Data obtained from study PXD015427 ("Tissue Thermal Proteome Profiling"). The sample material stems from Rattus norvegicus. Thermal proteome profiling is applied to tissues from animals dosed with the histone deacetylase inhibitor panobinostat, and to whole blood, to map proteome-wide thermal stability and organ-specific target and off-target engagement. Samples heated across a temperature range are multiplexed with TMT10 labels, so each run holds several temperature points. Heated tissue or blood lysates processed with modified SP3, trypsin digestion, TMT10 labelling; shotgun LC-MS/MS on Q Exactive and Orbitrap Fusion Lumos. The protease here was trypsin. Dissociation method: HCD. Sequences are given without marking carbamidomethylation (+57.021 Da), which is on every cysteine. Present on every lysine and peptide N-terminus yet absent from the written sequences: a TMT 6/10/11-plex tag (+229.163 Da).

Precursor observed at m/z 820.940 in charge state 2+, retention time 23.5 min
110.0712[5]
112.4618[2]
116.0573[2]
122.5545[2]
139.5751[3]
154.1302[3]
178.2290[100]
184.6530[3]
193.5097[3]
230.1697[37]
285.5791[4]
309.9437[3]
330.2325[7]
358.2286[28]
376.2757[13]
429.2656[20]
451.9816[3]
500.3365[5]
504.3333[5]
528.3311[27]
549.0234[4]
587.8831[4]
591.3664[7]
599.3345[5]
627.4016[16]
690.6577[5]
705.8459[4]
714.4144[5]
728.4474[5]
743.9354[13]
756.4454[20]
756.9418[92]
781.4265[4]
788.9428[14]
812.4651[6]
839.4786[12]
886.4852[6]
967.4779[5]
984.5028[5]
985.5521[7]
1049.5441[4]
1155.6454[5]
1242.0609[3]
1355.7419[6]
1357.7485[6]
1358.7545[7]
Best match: QAVVEM[+15.9949]M[+15.9949]SQK - 0.99
Modifications: oxidation on M6 and oxidation on M7 | Share of listed intensity explained: 41% | Cleavages seen: 8 of 9 | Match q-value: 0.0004 | Measured neutral mass: 1639.865 Da | Order not shown by the fragments: none
Explained peaks: [(230.17, "intact tag"), (330.23, "a1"), (358.23, "b1"), (376.28, "y1"), (429.27, "b2"), (500.34, "a3"), (504.33, "y2"), (528.33, "b3"), (591.37, "y3"), (627.40, "b4"), (728.45, "a5"), (756.45, "b5"), (788.94, "p-CH4SO 2+"), (839.48, "b6-CH4SO"), (1049.54, "y7-CH4SO")]